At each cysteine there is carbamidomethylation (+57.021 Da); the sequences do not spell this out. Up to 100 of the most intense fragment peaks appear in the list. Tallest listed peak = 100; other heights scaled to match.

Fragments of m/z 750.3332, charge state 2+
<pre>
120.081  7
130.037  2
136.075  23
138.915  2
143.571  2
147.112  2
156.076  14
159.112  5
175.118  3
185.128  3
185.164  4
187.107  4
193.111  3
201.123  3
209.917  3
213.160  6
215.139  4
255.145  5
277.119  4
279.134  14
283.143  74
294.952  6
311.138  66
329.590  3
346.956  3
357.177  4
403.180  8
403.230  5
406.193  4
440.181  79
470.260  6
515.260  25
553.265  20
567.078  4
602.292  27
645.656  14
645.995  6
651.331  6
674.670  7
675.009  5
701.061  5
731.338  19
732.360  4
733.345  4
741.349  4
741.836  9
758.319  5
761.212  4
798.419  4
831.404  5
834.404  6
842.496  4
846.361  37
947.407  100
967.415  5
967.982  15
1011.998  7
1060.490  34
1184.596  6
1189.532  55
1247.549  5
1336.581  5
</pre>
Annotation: y1+ 156.08, y2+ 255.15, y4+ 515.26, y5+ 602.29, y6+ 731.34, y7+ 846.36, y8+ 947.41, y9+ 1060.49, y10+ 1189.53, b2+ 311.14, b3+ 440.18, b4+ 553.27, a2+ 283.14, IT internal 215.14, FE internal 277.12, F immonium 120.08, Y immonium 136.08
Interpretation: YFEITDESPYVH (prob. 99%)
Modifications: none
Calculated monoisotopic mass: 1498.6616 Da
Precursor mass error: -6.5 ppm
Matched intensity: 71%
Protein's organism: Homo sapiens
Precursor neutral mass: 1498.652 Da

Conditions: Species sampled: Homo sapiens. Which fragmentation method? HCD.